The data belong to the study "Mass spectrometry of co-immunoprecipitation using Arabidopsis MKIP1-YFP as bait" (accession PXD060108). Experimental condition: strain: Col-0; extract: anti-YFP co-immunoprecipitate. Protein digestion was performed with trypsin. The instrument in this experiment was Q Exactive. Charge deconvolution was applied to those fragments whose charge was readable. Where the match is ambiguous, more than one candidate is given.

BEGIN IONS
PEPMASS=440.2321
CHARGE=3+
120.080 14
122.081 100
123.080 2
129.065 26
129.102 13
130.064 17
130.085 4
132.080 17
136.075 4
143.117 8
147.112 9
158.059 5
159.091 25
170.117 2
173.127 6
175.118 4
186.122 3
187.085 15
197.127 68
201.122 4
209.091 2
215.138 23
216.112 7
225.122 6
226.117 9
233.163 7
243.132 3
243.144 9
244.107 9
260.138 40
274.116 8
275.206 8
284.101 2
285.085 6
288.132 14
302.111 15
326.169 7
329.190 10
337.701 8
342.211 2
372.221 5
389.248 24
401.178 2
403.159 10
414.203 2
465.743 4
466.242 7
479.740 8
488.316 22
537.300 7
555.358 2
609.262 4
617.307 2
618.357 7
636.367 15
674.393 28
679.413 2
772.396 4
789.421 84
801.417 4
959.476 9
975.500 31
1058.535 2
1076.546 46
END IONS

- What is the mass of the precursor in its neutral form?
  A neutral mass of 1317.674 Da follows from (m/z − 1.00728) × 3.

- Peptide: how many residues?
  Number of residues: 10.

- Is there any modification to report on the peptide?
  The answer is no.

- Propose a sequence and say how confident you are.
  EITWDWVNKK
Estimated confidence: 99%

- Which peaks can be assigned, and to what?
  [(147.112, "y1"), (275.206, "y2"), (389.248, "y3"), (488.316, "y4"), (674.393, "y5"), (337.701, "y5(2+)"), (789.421, "y6"), (975.500, "y7"), (1076.546, "y8"), (243.132, "b2"), (129.102, "y1-H2O"), (130.085, "y1-NH3"), (372.221, "y3-NH3"), (329.190, "y5-NH3(2+)"), (772.396, "y6-NH3"), (479.740, "y7-NH3(2+)"), (1058.535, "y8-H2O"), (225.122, "b2-H2O"), (326.169, "b3-H2O"), (215.138, "a2"), (243.144, "int. NK"), (260.138, "int. TW-CO"), (274.116, "int. WD-CO"), (288.132, "int. TW"), (302.111, "int. WD"), (342.211, "int. VNK"), (401.178, "int. DWV"), (403.159, "int. TWD"), (159.091, "immonium W")]

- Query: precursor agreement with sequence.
  Compared with the calculated m/z (440.2312), the error amounts to +2.1 ppm.

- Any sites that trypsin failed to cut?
  1 missed, following K9.